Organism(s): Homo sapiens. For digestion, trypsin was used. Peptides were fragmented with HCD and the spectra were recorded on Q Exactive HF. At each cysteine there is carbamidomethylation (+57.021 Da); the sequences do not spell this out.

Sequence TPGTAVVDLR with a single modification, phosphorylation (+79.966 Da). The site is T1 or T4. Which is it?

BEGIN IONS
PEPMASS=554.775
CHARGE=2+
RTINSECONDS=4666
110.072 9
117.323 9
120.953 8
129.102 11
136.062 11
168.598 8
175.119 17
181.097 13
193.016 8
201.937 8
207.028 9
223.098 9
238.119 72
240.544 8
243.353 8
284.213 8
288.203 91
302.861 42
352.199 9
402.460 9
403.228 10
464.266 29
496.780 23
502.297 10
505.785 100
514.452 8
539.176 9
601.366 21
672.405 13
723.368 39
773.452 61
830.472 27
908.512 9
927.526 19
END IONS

Looking at y(9)++ at 464.266, y(7) at 773.452 and y(8) at 830.472, the match is with T1, not with T4. Assigned site T1: T[+79.9663]PGTAVVDLR.

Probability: 99%
Fragment matches: y(1) (175.119) | b(2)-H3PO4 (181.097) | b(3)-H3PO4 (238.119) | y(2) (288.203) | y(3) (403.228) | y(9)++ (464.266) | y(4) (502.297) | parent-H3PO4++ (505.785) | y(5) (601.366) | y(6) (672.405) | b(8)-H3PO4 (723.368) | y(7) (773.452) | y(8) (830.472) | y(9) (927.526)